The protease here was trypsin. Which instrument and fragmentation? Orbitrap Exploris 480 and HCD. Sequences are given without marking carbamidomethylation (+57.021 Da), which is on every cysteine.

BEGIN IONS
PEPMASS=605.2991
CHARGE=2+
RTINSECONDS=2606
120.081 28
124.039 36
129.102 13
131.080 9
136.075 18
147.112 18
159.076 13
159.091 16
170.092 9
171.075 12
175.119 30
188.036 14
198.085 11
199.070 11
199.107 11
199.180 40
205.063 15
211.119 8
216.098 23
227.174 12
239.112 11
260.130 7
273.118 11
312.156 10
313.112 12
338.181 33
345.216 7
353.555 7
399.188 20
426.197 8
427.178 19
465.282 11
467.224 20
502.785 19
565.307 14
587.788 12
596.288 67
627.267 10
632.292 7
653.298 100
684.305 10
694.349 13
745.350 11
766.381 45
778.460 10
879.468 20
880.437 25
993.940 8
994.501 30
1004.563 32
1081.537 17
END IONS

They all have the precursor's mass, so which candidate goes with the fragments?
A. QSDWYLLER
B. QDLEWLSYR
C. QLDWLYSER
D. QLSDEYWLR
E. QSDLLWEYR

E

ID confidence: firm, 99%
Peak labels: y4 653.298; p-H2O++ 596.288; y5 766.381; int(LL-CO) 199.180; y2 338.181; y1 175.119; y7 994.501; b2 216.098; y6 879.468; y3 467.224; b4-NH3 427.178; imm. Y 136.075; y8 1081.537; imm. W 159.091; b3-H2O 313.112; int(LL) 227.174; b2-H2O 198.085; b2-NH3 199.070; b4-H2O 426.197